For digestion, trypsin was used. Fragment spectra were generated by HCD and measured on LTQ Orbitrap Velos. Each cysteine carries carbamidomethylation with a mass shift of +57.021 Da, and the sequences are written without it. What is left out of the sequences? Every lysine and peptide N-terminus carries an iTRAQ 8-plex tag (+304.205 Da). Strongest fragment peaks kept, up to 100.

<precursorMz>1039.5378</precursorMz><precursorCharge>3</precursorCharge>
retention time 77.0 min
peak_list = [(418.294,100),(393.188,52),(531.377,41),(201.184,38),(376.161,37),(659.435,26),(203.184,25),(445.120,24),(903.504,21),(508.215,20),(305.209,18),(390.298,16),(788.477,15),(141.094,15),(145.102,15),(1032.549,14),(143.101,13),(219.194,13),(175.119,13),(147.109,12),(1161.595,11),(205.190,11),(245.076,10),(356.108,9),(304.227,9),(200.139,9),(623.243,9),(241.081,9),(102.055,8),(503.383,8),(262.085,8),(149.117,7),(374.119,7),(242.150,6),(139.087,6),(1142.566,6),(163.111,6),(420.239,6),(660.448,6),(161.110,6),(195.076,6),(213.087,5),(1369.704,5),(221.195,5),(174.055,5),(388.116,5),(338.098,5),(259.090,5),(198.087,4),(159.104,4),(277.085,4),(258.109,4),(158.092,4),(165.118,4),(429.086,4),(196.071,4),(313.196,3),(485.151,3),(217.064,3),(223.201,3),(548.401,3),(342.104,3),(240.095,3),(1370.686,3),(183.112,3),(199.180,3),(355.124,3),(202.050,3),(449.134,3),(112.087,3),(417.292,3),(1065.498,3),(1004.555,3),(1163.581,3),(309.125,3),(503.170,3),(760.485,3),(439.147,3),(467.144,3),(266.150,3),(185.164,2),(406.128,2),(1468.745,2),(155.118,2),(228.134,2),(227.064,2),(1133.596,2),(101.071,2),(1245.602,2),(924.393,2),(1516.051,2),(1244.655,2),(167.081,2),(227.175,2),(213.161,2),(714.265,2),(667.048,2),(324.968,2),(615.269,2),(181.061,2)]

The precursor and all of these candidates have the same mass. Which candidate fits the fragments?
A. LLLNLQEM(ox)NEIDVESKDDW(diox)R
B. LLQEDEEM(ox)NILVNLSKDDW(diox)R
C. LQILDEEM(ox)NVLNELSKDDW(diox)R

Answer: B

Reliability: 0.90
Labelled peaks: 175.119: y1 | 393.188: y2 | 508.215: y3 | 623.243: y4 | 1142.566: y6 | 1369.704: y8 | 1468.745: y9 | 418.294: b1 | 531.377: b2 | 659.435: b3 | 788.477: b4 | 903.504: b5 | 1032.549: b6 | 1161.595: b7 | 158.092: y1-NH3 | 376.161: y2-NH3 | 390.298: a1 | 503.383: a2 | 760.485: a4 | 1004.555: a6 | 1133.596: a7 | 185.164: int LV-CO | 199.180: int IL-CO | 200.139: int NI-CO | 213.161: int LV | 227.064: int ED-H2O | 227.175: int IL | 228.134: int NI | 240.095: int QE-H2O | 241.081: int EE-H2O | 242.150: int LQ | 245.076: int ED | 258.109: int QE | 259.090: int EE | 262.085: int M(ox)N | 277.085: int EM(ox) | 356.108: int EDE-H2O | 374.119: int EDE | 388.116: int EEM(ox)-H2O | 406.128: int EEM(ox) | 449.134: int DDW(diox) | 101.071: immonium Q | 102.055: immonium E | 112.087: immonium R-NH3 | 305.209: cleaved tag | 660.448: b3 M+1 | 1370.686: y8 M+1